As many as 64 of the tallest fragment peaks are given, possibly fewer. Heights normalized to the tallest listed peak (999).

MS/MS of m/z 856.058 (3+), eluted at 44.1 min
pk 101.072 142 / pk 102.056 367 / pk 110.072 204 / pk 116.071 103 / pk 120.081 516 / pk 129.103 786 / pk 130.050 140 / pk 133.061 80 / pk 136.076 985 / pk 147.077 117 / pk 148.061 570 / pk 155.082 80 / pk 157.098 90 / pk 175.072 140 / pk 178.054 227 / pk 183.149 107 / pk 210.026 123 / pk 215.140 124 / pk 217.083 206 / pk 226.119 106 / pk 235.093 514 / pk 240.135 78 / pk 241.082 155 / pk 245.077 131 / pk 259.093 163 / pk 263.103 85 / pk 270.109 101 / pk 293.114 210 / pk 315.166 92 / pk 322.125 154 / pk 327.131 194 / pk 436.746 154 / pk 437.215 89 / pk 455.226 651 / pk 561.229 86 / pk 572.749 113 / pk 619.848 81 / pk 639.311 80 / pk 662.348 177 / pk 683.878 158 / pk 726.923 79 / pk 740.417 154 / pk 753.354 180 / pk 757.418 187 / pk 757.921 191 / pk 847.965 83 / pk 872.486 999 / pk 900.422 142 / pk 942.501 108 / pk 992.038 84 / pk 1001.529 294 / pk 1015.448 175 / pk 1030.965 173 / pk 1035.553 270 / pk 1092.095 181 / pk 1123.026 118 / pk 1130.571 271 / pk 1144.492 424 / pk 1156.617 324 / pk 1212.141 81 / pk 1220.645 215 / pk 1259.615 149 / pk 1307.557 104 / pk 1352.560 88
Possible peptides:
  KGPGDPSNFDEYEEEPLRIASSE | high, 99%
Modified residues: none | Elemental formula: C110H164N28O43 | Intensity explained: 68% | Bonds covered: 15 of 22
Assignments:
* 102.056 = Imm-E
* 120.081 = Imm-F
* 130.050 = y_1-H2O+
* 136.076 = Imm-Y
* 147.077 = internal SS-CO
* 148.061 = y_1+
* 155.082 = internal GP
* 175.072 = internal SS
* 217.083 = y_2-H2O+
* 235.093 = y_2+
* 241.082 = internal EE-H2O
* 245.077 = internal DE
* 259.093 = internal EE
* 263.103 = internal FD
* 270.109 = internal PGD
* 293.114 = internal EY
* 322.125 = y_3+
* 327.131 = internal GPGD
* 436.746 = y_8++
* 437.215 = b_5-H2O+
* 455.226 = b_5+
* 561.229 = internal PSNFD
* 572.749 = b_11++
* 639.311 = b_7+
* 662.348 = y_6+
* 753.354 = b_8+
* 757.418 = y_7-H2O+
* 872.486 = y_8+
* 900.422 = b_9+
* 1001.529 = y_9+
* 1015.448 = b_10+
* 1030.965 = b_18++
* 1123.026 = b_20++
* 1130.571 = y_10+
* 1144.492 = b_11+
* 1259.615 = y_11+
* 1307.557 = b_12+

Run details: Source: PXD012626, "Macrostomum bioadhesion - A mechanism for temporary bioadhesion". The biological material was derived from Macrostomum lignano. Sample conditions: strain: DV1; material: tail tissue; extract: deglycosylated. Protease: Lys-N. Instrument and fragmentation method: Q Exactive, HCD.